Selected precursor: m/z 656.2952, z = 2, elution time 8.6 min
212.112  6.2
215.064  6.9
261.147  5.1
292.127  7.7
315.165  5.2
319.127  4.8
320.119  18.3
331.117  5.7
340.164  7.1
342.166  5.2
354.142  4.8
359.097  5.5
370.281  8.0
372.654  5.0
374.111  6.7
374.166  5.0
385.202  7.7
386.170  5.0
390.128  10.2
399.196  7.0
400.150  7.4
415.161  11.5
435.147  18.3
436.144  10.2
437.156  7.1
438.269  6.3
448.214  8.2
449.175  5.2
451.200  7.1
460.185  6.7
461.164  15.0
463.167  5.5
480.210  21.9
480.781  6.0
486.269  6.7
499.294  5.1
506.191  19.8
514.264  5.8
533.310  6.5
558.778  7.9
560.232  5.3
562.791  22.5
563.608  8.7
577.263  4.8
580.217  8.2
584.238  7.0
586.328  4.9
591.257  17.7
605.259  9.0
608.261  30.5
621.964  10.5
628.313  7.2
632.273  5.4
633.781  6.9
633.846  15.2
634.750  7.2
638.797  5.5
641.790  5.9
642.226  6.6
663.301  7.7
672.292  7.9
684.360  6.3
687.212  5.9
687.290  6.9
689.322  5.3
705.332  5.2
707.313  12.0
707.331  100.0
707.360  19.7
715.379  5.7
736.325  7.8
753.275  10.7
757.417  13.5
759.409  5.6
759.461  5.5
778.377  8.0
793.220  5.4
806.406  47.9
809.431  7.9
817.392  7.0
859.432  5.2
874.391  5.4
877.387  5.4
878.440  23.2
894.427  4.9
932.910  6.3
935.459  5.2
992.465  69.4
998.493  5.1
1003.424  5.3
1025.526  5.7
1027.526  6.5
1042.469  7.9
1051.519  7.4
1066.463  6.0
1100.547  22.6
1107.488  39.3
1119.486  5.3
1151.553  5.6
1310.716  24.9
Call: [+57.0215]-FDDAVVQSDMK
Conf.: high, 85%
Competing matches: none close
Monoisotopic mass: 1310.5813 Da
Precursor mass error: -4.1 ppm
Matched intensity: 37%
Observed mass: 1310.576 Da
Ion assignments: 292.127: a2; 315.165: internal VQS; 320.119: b2; 385.202: internal DAVV; 435.147: b3; 480.210: y4; 506.191: b4; 605.259: b5; 608.261: y5; 689.322: y6-H2O; 707.331: y6; 806.406: y7; 859.432: y8-H2O; 992.465: y9; 1107.488: y10

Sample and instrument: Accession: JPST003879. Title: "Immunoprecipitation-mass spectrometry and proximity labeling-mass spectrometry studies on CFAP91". organism=Mus musculus. Experimental condition: method: nanoLC-MS/MS, timsTOF Pro. For digestion, trypsin was used.